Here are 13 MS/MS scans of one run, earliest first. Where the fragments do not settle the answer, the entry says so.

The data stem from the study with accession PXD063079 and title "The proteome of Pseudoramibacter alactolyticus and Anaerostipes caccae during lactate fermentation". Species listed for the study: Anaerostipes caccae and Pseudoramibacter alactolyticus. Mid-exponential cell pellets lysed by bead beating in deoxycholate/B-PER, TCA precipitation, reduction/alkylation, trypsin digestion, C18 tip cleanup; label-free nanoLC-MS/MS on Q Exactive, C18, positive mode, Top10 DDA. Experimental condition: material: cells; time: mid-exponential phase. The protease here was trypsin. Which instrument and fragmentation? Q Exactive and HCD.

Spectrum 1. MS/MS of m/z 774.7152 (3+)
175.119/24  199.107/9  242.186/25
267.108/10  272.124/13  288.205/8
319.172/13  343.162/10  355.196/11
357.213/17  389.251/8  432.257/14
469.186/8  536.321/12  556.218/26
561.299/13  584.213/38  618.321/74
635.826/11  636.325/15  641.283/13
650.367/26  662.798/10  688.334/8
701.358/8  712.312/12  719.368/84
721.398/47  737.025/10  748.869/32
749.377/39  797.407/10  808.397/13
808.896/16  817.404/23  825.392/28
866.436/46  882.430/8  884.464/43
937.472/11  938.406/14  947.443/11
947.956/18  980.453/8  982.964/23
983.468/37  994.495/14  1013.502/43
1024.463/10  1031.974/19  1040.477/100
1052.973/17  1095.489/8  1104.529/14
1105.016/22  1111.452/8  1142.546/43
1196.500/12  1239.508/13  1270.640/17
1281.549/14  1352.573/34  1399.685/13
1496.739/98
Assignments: y1 +R at 175.119, y2 +I at 288.205, y3 +T at 389.251, y4 +F at 536.321, y5 +N at 650.367, y6 +A at 721.398, y7 +Y at 884.464, y8 +E at 1013.502, y9 +E at 1142.546, y10 +K at 1270.640, y10++ at 635.826, y11 +E at 1399.685, y12 +P at 1496.739, y12++ at 748.869, y13++ +H at 817.404, y15++ +ME at 947.443, y16++ +A at 982.964, y17++ +D at 1040.477, y18++ +K at 1104.529, b2 +LK at 242.186, b3 +D at 357.213, b6 +AME at 688.334, b7 +H at 825.392, y13-H2O++ at 808.397, y13-NH3++ at 808.896, internal EH at 267.108, internal PEK at 355.196, internal AMEH at 469.186, y10++ iso1 at 636.325, y12++ iso1 at 749.377, y16++ iso1 at 983.468
Possible peptides:
  LKDAMEHPEKEEYANFTIR via the M+1 peak - 99%
Elemental formula: C102H157N27O33S
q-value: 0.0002
Source protein: Formate acetyltransferase (pflB, E6MHQ6)
Observed mass: 2321.124 Da (M+1 peak)

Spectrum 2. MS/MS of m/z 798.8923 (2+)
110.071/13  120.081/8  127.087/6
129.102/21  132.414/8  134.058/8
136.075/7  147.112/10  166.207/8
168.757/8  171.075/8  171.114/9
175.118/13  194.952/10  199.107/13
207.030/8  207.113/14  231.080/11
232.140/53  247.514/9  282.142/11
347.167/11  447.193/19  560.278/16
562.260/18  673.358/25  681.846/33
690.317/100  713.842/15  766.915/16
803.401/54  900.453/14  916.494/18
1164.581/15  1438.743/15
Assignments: y1 +R at 175.118, y2 +G at 232.140, y3 +N[Deamidated] at 347.167, y5 +TN at 562.260, y7 +GA at 690.317, y8 +I at 803.401, y9 +L at 916.494, y11 +TM[Oxidation] at 1164.581, y13++ +PT at 681.846, a2 at 207.113, internal IG at 171.114, internal PT at 199.107, internal PTTM[Oxidation] at 447.193, internal PTTM[Oxidation]L at 560.278, internal PTTM[Oxidation]LI at 673.358, immonium Y at 136.075
Possible peptides:
  YAPTTM[Oxidation]LIGATNN[Deamidated]GR - 99%
Elemental formula: C67H109N19O24S
Precursor error: +5.4 ppm
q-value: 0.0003
Source protein: Electron transfer flavoprotein FAD-binding domain protein (etfA, E6MI07)
Observed mass: 1595.770 Da

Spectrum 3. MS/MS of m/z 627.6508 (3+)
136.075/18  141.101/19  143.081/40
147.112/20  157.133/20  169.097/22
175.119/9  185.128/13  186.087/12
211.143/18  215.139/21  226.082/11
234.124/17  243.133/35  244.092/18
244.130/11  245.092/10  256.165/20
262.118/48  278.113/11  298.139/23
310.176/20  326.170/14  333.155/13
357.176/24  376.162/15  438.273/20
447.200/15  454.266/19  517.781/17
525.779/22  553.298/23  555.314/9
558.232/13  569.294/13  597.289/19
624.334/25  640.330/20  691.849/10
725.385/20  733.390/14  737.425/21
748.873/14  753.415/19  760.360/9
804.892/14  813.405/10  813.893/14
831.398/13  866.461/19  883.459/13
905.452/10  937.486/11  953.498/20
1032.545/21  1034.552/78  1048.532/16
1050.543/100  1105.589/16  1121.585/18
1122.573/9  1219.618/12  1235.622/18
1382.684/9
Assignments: y1 +K at 147.112, y2 +Y at 310.176, y3 +K at 438.273, y4 +D at 553.298, y5 +A at 624.334, y6 +L at 737.425, y7 +E at 866.461, y8 +A at 937.486, y9 +P[Oxidation] at 1050.543, y9++ at 525.779, y10 +A at 1121.585, y11 +N at 1235.622, y12 +F at 1382.684, y12++ at 691.849, y13++ +N at 748.873, y16++ +ALE at 905.452, b2 +AA at 143.081, b3 +L at 256.165, b7 at 760.360, b8 +A at 831.398, y9-H2O at 1032.545, internal AL-CO at 157.133, internal AL at 185.128, internal NA at 186.087, internal LE-CO at 215.139, internal EN-H2O at 226.082, internal NF-CO at 234.124, internal LE at 243.133, internal EN at 244.092, internal DK at 244.130, internal NF at 262.118, internal FNA at 333.155, internal LEN at 357.176, internal NFN at 376.162, internal NFNA at 447.200, immonium Y at 136.075
Possible peptides:
  AALENFNAP[Oxidation]AELADKYK - 70%
  another sequence or form - 30%
Observed mass: 1879.931 Da

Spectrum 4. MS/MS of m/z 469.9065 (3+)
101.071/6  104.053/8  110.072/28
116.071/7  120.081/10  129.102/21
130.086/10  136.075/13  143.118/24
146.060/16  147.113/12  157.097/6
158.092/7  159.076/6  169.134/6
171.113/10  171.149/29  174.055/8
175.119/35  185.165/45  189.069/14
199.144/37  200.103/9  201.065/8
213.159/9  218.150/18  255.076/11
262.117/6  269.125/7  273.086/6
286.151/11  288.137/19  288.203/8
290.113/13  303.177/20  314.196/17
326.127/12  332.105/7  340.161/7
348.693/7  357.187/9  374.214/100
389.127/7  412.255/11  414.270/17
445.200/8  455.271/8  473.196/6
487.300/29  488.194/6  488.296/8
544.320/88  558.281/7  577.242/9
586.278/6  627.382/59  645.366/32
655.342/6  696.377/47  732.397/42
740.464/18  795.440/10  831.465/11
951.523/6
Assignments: y1 +R at 175.119, y2 +Q at 303.177, y3 +A at 374.214, y4 +L at 487.300, y5 +G at 544.320, y6 +T at 645.366, y7 +S at 732.397, y8 +V at 831.465, b2 +AW[Dioxidation] at 290.113, b5 +MGV at 577.242, y1-NH3 at 158.092, y2-NH3 at 286.151, y3-NH3 at 357.187, a2 at 262.117, internal MGV at 288.137, immonium Q at 101.071, immonium M at 104.053
Possible peptides:
  AW[Dioxidation]MGVVSTGLAQR - 85%
  another sequence or form - 15%
Elemental formula: C60H98N18O19S
Precursor error: +0.0 ppm
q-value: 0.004
Source protein: Acyl-CoA dehydrogenase, C-terminal domain protein (HMP0721_1528, E6MHP3)
Observed mass: 1406.698 Da

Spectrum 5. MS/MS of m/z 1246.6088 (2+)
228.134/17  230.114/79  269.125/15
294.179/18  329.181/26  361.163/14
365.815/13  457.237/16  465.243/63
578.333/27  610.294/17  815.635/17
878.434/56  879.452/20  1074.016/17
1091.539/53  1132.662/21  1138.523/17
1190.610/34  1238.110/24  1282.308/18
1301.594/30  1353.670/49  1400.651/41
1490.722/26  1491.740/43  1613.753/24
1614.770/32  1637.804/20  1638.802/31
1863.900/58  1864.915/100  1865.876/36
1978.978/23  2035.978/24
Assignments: y2 +FK at 294.179, y4 +GN at 465.243, y5 +I at 578.333, y8 +GEN at 878.434, y10 +NV at 1091.539, y11 +V at 1190.610, y12 +Y at 1353.670, y13 +H at 1490.722, y14 +F at 1637.804, y16 +PE at 1863.900, b2 +TQ at 230.114, b3 +V at 329.181, b4 +Q at 457.237, b10 at 1138.523, b11 +Y at 1301.594, b12 +V at 1400.651, b14 +NV at 1613.753, b6-H2O at 610.294, internal QV at 228.134, internal GNP at 269.125, b14 iso1 at 1614.770, y14 iso1 at 1638.802, y16 iso1 at 1864.915
Possible peptides:
  TQVQGNPEFHYVNVGENIGNFK via the M+1 peak - 99%
Elemental formula: C111H163N31O35
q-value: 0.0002
Source protein: Glutaredoxin domain-containing protein (HMP0721_1363, E6MH78)
Observed mass: 2491.203 Da (M+1 peak)

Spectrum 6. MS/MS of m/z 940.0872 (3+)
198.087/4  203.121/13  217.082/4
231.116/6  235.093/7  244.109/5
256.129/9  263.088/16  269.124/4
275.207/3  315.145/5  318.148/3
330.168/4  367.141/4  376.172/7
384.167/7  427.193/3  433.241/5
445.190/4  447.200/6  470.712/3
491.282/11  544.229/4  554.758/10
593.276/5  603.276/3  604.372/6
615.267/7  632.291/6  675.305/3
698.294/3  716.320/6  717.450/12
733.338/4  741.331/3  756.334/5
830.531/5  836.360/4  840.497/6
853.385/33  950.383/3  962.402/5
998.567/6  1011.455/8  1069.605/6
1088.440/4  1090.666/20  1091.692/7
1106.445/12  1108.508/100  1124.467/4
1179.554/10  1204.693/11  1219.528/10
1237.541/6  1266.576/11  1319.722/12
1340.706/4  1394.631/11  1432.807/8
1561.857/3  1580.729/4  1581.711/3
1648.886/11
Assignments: y4 at 433.241, y5 +C[Carbamidomethyl] at 593.276, y6 +Y at 756.334, y7 +P at 853.385, y7++ at 427.193, y8++ +S at 470.712, y9 +A at 1011.455, y10 +P at 1108.508, y10++ at 554.758, y11 +A at 1179.554, y12 +S at 1266.576, y14 +GA at 1394.631, y15 +W at 1580.729, b2 +MM at 263.088, b3 +I at 376.172, b6 +ANA at 632.291, b7 +T at 733.338, b9 +GC[Carbamidomethyl] at 950.383, b11 +SS at 1124.467, b12 +I at 1237.541, y7-NH3 at 836.360, b5-NH3 at 544.229, b6-NH3 at 615.267, b7-NH3 at 716.320, b11-H2O at 1106.445, b12-H2O at 1219.528, a2 at 235.093, internal WG at 244.109, internal SAP at 256.129, internal WGA at 315.145
Possible peptides:
  MMIANATGC[Carbamidomethyl]SSIWGASAPASPYC[Carbamidomethyl]TNAK via the M+1 peak - 99%
Elemental formula: C118H185N33O39S4
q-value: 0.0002
Source protein: Pyruvate:ferredoxin oxidoreductase (nifJ, E6MEU9)
Observed mass: 2817.240 Da (M+1 peak)

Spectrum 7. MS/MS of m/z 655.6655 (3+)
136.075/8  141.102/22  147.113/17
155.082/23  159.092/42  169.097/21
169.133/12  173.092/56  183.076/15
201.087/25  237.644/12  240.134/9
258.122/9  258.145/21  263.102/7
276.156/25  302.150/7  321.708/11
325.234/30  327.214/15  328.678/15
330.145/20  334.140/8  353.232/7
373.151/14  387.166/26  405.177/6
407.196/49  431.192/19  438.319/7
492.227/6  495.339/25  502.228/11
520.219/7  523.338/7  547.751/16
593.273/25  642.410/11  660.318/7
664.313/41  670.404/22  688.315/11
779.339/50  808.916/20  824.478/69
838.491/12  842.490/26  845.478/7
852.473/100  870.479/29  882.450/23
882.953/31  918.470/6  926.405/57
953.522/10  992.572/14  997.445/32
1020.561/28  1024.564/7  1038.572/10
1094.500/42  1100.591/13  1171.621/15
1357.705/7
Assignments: y1 +K at 147.113, y2 +E at 276.156, y3 +M at 407.196, y4 +W at 593.273, y5 +A at 664.313, y6 +D at 779.339, y7 +F at 926.405, y8 +A at 997.445, y9 +P at 1094.500, y9++ at 547.751, y14++ at 808.916, y15++ +F at 882.450, b2 +EA at 201.087, b4 +FG at 405.177, b8 at 870.479, b10 +PA at 1038.572, y2-H2O at 258.145, b2-H2O at 183.076, b3-H2O at 330.145, b4-H2O at 387.166, b6-H2O++ at 328.678, b8-H2O at 852.473, b10-H2O at 1020.561, a2 at 173.092, a8 at 842.490, internal PA-CO at 141.102, internal PA at 169.097, internal AW at 258.122, internal FD at 263.102, internal GLR at 327.214, internal AFD at 334.140, internal RPV at 353.232, internal DAW at 373.151, internal PAFD at 431.192, internal PAFDA at 502.228, internal FDAW at 520.219, immonium W at 159.092, y15++ iso1 at 882.953
Possible peptides:
  EAFGLRPVPAFDAWMEK via the M+1 peak - 99%
Elemental formula: C92H134N22O24S
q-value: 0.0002
Source protein: Ethanolamine ammonia-lyase large subunit (eutB, E6MIA1)
Observed mass: 1963.975 Da (M+1 peak)

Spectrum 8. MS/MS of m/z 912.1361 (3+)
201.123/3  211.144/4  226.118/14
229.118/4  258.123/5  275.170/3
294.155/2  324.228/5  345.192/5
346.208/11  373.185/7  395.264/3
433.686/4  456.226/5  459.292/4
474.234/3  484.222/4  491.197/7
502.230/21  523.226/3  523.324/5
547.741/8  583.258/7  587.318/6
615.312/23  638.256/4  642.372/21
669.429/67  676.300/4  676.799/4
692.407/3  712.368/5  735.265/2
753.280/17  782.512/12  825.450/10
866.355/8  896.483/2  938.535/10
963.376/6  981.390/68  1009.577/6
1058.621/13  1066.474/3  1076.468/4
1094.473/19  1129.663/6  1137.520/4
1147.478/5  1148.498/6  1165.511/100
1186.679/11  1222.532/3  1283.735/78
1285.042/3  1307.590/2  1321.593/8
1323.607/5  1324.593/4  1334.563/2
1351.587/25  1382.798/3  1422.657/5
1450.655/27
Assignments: y2 +QK at 275.170, y3 +A at 346.208, y4 +I at 459.292, y6 +PL at 669.429, y7 +I at 782.512, y9 +FE at 1058.621, y10 +A at 1129.663, y11 +G at 1186.679, y12 +P at 1283.735, y12++ at 642.372, y13 +V at 1382.798, b3 +HGV at 294.155, b5 +ND at 523.226, b6 +D at 638.256, b7 +D at 753.280, b8 +I at 866.355, b8++ at 433.686, b9 +D at 981.390, b9++ at 491.197, b10 +I at 1094.473, b10++ at 547.741, b11 +A at 1165.511, b11++ at 583.258, b12 +W at 1351.587, b12++ at 676.300, b13 +V at 1450.655, b7-H2O at 735.265, b9-H2O at 963.376, b10-H2O at 1076.468, b11-NH3 at 1148.498, b12-NH3 at 1334.563, a10 at 1066.474, a11 at 1137.520, a13 at 1422.657, internal DI-CO at 201.123, internal IP at 211.144, internal PGA at 226.118, internal DI at 229.118, internal AW at 258.123, internal IPL at 324.228, internal PGAF at 373.185, internal PLIA at 395.264, internal PGAFE at 502.230, internal PLIAQ at 523.324, internal PGAFEI at 615.312, b12++ iso1 at 676.799
Possible peptides:
  HGVNDDDIDIAWVPGAFEIPLIAQK via the M+1 peak - 99%
Elemental formula: C125H189N31O38
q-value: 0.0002
Source protein: 6,7-dimethyl-8-ribityllumazine synthase (ribH, E6MEE5)
Observed mass: 2733.386 Da (M+1 peak)

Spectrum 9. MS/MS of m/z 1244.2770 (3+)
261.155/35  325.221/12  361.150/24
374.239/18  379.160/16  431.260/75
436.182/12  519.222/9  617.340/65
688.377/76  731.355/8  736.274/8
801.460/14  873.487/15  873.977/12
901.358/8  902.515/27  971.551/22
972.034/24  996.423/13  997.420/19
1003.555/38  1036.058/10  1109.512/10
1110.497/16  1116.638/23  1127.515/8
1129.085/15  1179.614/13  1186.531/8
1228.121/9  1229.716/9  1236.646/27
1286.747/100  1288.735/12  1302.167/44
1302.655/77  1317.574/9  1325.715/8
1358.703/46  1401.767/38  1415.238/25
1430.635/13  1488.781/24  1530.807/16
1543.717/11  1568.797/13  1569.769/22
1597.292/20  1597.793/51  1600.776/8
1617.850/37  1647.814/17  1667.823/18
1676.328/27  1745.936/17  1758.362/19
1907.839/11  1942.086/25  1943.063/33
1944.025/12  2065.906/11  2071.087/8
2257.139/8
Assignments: y3 +GGK at 261.155, y4 +L at 374.239, y5 +G at 431.260, y6 +W at 617.340, y7 +A at 688.377, y8 +I at 801.460, y9 +T at 902.515, y10 +T at 1003.555, y11 +L at 1116.638, y12 +L at 1229.716, y13 +G at 1286.747, y14 +N[Deamidated] at 1401.767, y15 +E at 1530.807, y16 +S at 1617.850, y17 +K at 1745.936, y17++ at 873.487, y19 +PV at 1942.086, y19++ at 971.551, y20 +E at 2071.087, y20++ at 1036.058, y22 +GE at 2257.139, y22++ at 1129.085, y23++ +T at 1179.614, y24++ +N at 1236.646, y25++ +M at 1302.167, y26++ +L at 1358.703, y27++ +L at 1415.238, y28++ +F at 1488.781, y29++ +C[Carbamidomethyl] at 1568.797, y30++ +G at 1597.292, y31++ +T at 1647.814, y32++ +G at 1676.328, b3 +NTY at 379.160, b4 +G at 436.182, b8 at 901.358, b10 +LL at 1127.515, y24-NH3++ at 1228.121, y32-NH3++ at 1667.823, b3-H2O at 361.150, b5-H2O at 519.222, b7-H2O at 736.274, b9-H2O at 996.423, b9-NH3 at 997.420, b10-H2O at 1109.512, b10-NH3 at 1110.497, internal PVK at 325.221, y30++ iso1 at 1597.793
Possible peptides:
  NTYGTGC[Carbamidomethyl]FLLMNTGEEPVKSEN[Deamidated]GLLTTIAWGLGGK via the M+1 peak - 90%
Elemental formula: C164H257N41O54S2
Source protein: Glycerol kinase (glpK, E6MJW5)
Observed mass: 3729.809 Da (M+1 peak)

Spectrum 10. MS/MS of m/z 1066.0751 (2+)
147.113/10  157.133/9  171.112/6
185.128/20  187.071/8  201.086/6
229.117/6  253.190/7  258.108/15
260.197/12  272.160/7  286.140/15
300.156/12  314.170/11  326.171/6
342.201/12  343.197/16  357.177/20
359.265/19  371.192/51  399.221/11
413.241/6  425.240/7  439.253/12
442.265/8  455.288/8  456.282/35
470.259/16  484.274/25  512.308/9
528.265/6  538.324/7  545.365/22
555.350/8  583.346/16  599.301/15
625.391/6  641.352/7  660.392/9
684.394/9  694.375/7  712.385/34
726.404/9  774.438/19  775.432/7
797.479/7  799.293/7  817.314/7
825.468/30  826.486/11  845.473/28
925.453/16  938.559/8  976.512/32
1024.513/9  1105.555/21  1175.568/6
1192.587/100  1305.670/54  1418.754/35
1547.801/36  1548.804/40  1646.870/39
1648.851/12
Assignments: y1 +K at 147.113, y2 +I at 260.197, y3 +V at 359.265, y5 +SV at 545.365, y6 +D at 660.392, y7 +N at 774.438, y8 +A at 845.473, y9 +M at 976.512, y10 +E at 1105.555, y11 +S at 1192.587, y12 +I at 1305.670, y13 +L at 1418.754, y14 +E at 1547.801, y15 +V at 1646.870, b2 +LA at 185.128, b3 +E at 314.170, b4 +G at 371.192, b5 +I at 484.274, b6 +V at 583.346, b7 +E at 712.385, b8 +L at 825.468, b9 +I at 938.559, y11-NH3 at 1175.568, b7-H2O at 694.375, a2 at 157.133, a4 at 343.197, a5 at 456.282, a6 at 555.350, a7 at 684.394, a8 at 797.479, internal GI at 171.112, internal EG at 187.071, internal AE at 201.086, internal VE at 229.117, internal AEG at 258.108, internal EGI at 300.156, internal IVE at 342.201, internal EGIV at 399.221, internal IVEL at 455.288, y14 iso1 at 1548.804
Possible peptides:
  LAEGIVELISEMANDSVVIK via the M+1 peak - 99%
Elemental formula: C93H160N22O32S
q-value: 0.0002
Source protein: phosphoenolpyruvate--glycerone phosphotransferase (HMP0721_1338, E6MH53)
Observed mass: 2130.136 Da (M+1 peak)

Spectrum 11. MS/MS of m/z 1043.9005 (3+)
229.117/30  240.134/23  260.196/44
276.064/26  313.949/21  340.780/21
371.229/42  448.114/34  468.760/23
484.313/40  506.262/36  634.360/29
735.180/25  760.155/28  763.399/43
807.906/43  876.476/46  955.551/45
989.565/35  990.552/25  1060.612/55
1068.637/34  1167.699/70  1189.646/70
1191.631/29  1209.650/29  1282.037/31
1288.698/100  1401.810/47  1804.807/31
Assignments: y2 +LK at 260.196, y4 +MD at 506.262, y5 +K at 634.360, y6 +E at 763.399, y7 +L at 876.476, y8 +I at 989.565, y9 +A at 1060.612, y10 +E at 1189.646, y11 +V at 1288.698, y12 +I at 1401.810, b4 at 371.229, b5 +L at 484.313, b9 at 955.551, b10 +L at 1068.637, b11 +V at 1167.699, b15++ at 807.906, internal VE at 229.117, internal DC[Carbamidomethyl] at 276.064, internal GDC[Carbamidomethyl]D at 448.114
Possible peptides:
  IVTGLVEKDLVGDC[Carbamidomethyl]DLIVEAILEKMDLK via the M+1 peak - 99%
Elemental formula: C138H238N32O45S2
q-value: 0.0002
Source protein: 3-hydroxybutyryl-CoA dehydrogenase (HMP0721_1665, E6MHW0)
Observed mass: 3128.680 Da (M+1 peak)

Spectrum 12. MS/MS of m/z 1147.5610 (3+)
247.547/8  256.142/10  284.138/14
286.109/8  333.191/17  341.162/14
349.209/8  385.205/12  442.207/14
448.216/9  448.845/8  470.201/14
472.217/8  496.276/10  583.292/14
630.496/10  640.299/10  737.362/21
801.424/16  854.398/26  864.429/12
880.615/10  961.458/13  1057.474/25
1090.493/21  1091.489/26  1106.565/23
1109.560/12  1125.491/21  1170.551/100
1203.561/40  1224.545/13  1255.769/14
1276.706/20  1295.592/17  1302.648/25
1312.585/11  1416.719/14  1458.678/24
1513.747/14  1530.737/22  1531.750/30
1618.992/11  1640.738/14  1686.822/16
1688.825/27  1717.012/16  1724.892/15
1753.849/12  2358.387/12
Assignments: y3 +GTR at 333.191, y4 +D at 448.216, y7 +FAA at 737.362, y11 at 1125.491, y12 +V at 1224.545, y13 +A at 1295.592, y14 +Y at 1458.678, b14 at 1276.706, b19 at 1753.849
Possible peptides:
  AVANIAGPIADAVIGM[Oxidation]DASDIYAVDAAMFAADGTR via the M+1 peak - 85%
  another sequence or form - 15%
Elemental formula: C148H235N39O51S2
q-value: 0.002
Source protein: Enolase (eno, E6MHG6)
Observed mass: 3439.661 Da (M+1 peak)

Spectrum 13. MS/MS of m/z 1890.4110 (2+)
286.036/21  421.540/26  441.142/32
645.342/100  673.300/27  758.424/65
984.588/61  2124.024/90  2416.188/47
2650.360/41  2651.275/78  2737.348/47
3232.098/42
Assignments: y5 at 645.342, y6 +L at 758.424, y8 +II at 984.588, y18 at 2124.024, y24 at 2650.360, y25 +S at 2737.348
Possible peptides:
  NFVNFAGYESPGLTSAPAAAYYC[Carbamidomethyl]VEDIILPMLER via the M+1 peak - 50%
  NFVN[Deamidated]FAGYESPGLTSAPAAAYYC[Carbamidomethyl]VEDIILPMLER - 10%
  another sequence or form - 40%
Observed mass: 3778.807 Da (M+1 peak)